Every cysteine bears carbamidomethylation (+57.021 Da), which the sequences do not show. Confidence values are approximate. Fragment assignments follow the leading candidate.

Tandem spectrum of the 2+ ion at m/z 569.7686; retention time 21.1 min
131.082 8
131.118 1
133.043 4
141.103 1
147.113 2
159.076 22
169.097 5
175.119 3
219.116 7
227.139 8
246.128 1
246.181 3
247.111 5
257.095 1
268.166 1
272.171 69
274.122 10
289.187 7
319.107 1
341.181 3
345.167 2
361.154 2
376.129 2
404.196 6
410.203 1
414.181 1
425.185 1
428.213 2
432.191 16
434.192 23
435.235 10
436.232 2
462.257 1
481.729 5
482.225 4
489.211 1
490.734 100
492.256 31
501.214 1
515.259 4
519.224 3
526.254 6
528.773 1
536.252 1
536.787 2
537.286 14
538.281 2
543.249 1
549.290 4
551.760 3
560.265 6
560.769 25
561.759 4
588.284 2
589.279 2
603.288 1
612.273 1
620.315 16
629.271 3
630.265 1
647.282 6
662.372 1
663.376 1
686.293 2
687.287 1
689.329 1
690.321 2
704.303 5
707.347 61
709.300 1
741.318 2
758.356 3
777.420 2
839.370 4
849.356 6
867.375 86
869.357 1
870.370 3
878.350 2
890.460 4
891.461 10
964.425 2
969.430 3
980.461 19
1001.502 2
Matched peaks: y8++ 490.734; y2 272.171; y6 707.347; y4 492.256; prec-H2O++ 560.769; y7++ 434.192; b2 159.076; y8 980.461; b4 432.191; y5 620.315; y3 435.235; internal LC 274.122; a2 131.082; b8-H2O 849.356; a4 404.196; b6 647.282; y9++ 526.254; y8-H2O++ 481.729; b7 704.303; immonium C(cam) 133.043; y8-NH3++ 482.225; b5 519.224; y1 175.119; b6-H2O 629.271; y6-NH3 690.321; internal CSQ 376.129; b7-H2O 686.293; internal LCS 361.154; b9 964.425; y7-H2O++ 425.185; internal LCSQ 489.211; internal LC-CO 246.128; b5-H2O 501.214; y5-NH3 603.288; b4-H2O 414.181
Proposed peptide: SALCSQGYPR (near certain, 99%)
Calculated mass: 1137.5237 Da
Intensity explained: 68%
Bonds covered: 9 of 9

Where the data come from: Sample details: run type: standard. Fragmentation was carried out by HCD. No biological sample was used; the peptides were synthesised.